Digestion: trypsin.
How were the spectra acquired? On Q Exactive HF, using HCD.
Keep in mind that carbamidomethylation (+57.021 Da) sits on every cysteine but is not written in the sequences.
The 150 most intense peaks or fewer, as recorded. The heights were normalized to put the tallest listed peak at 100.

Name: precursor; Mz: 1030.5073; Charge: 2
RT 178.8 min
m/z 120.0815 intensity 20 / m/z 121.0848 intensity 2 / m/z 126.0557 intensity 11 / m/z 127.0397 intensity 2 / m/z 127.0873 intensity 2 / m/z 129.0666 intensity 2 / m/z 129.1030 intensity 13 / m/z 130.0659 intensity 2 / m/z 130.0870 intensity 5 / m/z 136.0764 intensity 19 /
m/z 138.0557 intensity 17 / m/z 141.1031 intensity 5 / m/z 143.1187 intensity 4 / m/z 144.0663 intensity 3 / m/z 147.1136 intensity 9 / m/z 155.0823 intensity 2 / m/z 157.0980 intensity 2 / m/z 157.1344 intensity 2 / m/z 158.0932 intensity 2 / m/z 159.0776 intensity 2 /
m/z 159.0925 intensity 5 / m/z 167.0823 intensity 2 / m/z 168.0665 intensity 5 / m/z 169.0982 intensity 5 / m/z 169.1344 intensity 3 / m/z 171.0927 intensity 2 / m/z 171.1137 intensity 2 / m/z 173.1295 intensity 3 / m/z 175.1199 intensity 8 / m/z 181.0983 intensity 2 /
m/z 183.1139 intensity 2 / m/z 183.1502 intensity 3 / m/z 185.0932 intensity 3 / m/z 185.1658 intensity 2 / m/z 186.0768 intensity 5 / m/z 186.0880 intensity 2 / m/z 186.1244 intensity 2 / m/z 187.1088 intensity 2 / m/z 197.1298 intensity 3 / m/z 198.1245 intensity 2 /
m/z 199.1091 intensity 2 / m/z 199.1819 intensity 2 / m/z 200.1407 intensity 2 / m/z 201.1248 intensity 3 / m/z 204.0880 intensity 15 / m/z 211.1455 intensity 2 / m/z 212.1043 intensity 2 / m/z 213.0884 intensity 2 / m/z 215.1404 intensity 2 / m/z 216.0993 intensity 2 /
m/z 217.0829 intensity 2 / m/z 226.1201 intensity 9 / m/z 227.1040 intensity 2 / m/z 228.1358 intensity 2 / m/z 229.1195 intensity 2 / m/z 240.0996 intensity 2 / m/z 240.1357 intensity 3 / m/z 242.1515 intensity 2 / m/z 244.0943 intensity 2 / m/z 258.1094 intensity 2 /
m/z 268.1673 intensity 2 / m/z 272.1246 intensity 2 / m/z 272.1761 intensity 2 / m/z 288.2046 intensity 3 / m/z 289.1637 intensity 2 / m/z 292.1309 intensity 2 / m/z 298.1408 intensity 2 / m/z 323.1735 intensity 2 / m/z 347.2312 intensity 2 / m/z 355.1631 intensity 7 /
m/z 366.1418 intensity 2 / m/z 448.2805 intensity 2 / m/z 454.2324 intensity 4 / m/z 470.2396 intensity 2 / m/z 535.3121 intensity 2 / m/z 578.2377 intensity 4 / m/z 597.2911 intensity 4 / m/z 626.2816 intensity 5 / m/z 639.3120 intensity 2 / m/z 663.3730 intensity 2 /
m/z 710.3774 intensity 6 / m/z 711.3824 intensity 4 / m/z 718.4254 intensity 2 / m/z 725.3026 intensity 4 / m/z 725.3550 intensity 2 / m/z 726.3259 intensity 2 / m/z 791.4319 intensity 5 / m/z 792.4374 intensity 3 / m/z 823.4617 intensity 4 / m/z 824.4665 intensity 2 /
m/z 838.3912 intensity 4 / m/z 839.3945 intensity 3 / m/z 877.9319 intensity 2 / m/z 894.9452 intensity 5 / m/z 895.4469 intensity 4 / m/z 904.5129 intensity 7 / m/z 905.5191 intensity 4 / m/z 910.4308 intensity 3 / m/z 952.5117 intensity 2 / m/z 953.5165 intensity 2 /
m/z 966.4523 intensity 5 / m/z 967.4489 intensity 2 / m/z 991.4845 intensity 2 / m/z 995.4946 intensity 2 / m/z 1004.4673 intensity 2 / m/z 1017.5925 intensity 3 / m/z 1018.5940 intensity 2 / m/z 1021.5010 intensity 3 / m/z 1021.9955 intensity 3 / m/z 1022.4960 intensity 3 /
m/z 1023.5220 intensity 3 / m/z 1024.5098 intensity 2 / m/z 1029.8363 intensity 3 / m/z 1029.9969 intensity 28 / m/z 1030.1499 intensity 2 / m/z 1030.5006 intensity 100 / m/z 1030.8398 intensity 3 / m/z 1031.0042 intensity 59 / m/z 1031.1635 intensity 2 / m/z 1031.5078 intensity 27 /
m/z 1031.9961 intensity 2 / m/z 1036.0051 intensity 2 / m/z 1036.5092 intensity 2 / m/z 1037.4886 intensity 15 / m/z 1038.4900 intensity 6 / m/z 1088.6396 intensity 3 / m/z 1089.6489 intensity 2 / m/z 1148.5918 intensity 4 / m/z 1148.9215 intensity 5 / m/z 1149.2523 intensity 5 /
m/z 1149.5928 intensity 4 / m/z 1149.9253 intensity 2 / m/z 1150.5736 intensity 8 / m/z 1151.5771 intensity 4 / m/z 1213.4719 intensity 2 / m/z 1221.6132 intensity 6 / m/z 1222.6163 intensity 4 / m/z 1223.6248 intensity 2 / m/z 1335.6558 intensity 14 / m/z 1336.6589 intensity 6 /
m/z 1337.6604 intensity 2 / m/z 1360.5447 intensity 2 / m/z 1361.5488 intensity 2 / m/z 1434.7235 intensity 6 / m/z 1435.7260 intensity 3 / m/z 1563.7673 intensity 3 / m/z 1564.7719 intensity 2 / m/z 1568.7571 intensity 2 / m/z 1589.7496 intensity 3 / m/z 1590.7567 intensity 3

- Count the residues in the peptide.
  18 amino acid residues.

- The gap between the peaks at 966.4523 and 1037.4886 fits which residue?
  Difference 71.0363, in line with alanine (A) (residue mass 71.0371).

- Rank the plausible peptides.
  VGDPQEVNAIAQLFCENR (99%)

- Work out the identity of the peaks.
  120.0815 -> imm(F), 121.0848 -> imm(F) 13C, 129.1030 -> a2+, 157.0980 -> b2+, 158.0932 -> y1-NH3+, 175.1199 -> y1+, 272.1246 -> b3+, 289.1637 -> y2+, 355.1631 -> internal-PQE, 454.2324 -> internal-PQEV, 578.2377 -> y4+, 626.2816 -> b6+, 639.3120 -> internal-PQEVNA, 725.3026 -> y5+, 725.3550 -> b7+, 838.3912 -> y6+, 839.3945 -> y6+ 13C, 894.9452 -> y15++, 895.4469 -> y15++ 13C, 910.4308 -> b9+, 966.4523 -> y7+, 967.4489 -> y7+ 13C, 1021.5010 -> precursor-H2O++, 1021.9955 -> precursor-H2O++ 13C, 1022.4960 -> precursor-H2O++ 13C2, 1023.5220 -> b10+, 1030.5006 -> precursor++, 1031.0042 -> precursor++ 13C, 1031.5078 -> precursor++ 13C2, 1037.4886 -> y8+, 1038.4900 -> y8+ 13C, 1150.5736 -> y9+, 1151.5771 -> y9+ 13C, 1221.6132 -> y10+, 1222.6163 -> y10+ 13C, 1223.6248 -> y10+ 13C2, 1335.6558 -> y11+, 1336.6589 -> y11+ 13C, 1337.6604 -> y11+ 13C2, 1434.7235 -> y12+, 1435.7260 -> y12+ 13C, 1563.7673 -> y13+, 1564.7719 -> y13+ 13C